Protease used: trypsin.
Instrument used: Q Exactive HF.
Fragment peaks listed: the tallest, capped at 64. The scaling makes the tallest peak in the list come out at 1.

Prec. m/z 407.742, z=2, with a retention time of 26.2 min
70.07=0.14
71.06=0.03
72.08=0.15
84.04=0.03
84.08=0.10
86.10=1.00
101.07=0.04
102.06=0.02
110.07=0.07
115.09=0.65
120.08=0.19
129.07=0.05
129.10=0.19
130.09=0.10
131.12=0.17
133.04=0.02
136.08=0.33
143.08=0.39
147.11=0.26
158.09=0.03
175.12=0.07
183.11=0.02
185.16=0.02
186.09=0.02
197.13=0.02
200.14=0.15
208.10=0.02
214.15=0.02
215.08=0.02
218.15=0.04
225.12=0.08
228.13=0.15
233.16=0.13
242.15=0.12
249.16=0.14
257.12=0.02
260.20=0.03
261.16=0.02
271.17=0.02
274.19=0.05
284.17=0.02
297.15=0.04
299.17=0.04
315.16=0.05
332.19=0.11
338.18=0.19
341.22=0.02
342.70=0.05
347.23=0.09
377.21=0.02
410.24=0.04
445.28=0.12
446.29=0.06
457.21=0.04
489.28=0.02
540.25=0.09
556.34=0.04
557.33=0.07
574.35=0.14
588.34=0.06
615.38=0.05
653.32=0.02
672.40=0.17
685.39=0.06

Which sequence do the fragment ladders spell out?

The precursor appears at m/z 407.742 with charge 2+; its neutral mass is 813.469 Da.

y series, read from the C-terminus, starting from water plus a proton (19.018):
y1 147.11: +128.09 = K
y2 218.15: +71.04 = A
y3 332.19: +114.04 = N
y4 445.28: +113.09 = L/I
y6 615.38: +170.10 = maybe A + V, or G + L/I; order not shown
y7 672.40: +57.02 = G
Taking the last y ion from MH+ leaves 142.08 = possibly A + A

b fragments, read from the N-terminus, starting with one proton (1.007):
b2 143.08: +142.07 = possibly A + A
b 257.12: +114.04 = possibly N, or G + G

Given the precursor mass, the b ion at 257.12 and the y ion at 615.38 break bonds that are 57.02 apart: G
Given the precursor mass, the b ion at 257.12 and the y ion at 445.28 break bonds that are 113.08 apart: L/I

Together the steps give (142.07 Da)GGLLNAK, with each open stretch written as its mass. Leu and Ile weigh the same, so both are written L.

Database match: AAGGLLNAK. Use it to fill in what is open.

142.07 Da is AA, whose residues add up to 142.074.
Its calculated mass is 813.471 Da, and the precursor gives 813.469.

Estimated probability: 99%
Explained peaks: y1 at 147.11, y2 at 218.15, y3 at 332.19, y4 at 445.28, y6 at 615.38, y7 at 672.40, b2 at 143.08, b4 at 257.12, y1-H2O at 129.10, y1-NH3 at 130.09, y2-H2O at 200.14, y3-NH3 at 315.16, a2 at 115.09, int(AG-CO) at 101.07, int(AG) at 129.07, int(NA-CO) at 158.09, int(NA) at 186.09, int(LN) at 228.13, int(LNA) at 299.17, int(LLN) at 341.22, imm(K-NH3) at 84.08, imm(L/I) at 86.10